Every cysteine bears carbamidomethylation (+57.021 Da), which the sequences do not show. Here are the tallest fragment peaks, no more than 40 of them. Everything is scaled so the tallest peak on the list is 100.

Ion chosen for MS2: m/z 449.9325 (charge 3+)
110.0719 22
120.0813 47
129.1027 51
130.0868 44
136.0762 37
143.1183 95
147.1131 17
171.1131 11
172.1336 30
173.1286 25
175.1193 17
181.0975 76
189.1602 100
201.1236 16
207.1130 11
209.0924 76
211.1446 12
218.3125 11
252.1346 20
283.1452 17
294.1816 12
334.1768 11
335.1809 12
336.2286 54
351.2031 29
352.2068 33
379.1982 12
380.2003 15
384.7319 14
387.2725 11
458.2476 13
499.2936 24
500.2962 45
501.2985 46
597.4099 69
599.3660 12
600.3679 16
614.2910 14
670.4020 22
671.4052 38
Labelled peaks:
175.1193 y1
387.2725 y3
597.4099 y5
120.0813 Imm-F
Top candidate: FK[GG]M[Oxidation]TIPLLVR
Conf.: probable, 90%
PTMs: a diglycine remnant of ubiquitin on K2 and oxidation on M3 | Elemental formula: C62H106N16O15S | Bond coverage: 3 of 9 | Protein match: Lon protease homolog 2, peroxisomal (LONP2, Q86WA8) | Species: Homo sapiens | Observed mass: 1346.776 Da | Order not fixed by the main ion series: F1-I5, P6-L7, L8-V9

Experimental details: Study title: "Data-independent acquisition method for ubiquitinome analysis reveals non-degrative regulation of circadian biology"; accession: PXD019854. Taxonomy: Homo sapiens. Sample details: strain: U2OS; material: cells; treatment: MG132 (proteasome inhibitor); dose: 10 µM; time: 4 h; medium: DMEM with 10% fetal bovine serum; extract: diGly (K-ε-GG) antibody enrichment; fraction: pool P1. Protease: trypsin. Fragmentation was carried out by HCD, with Q Exactive as the instrument.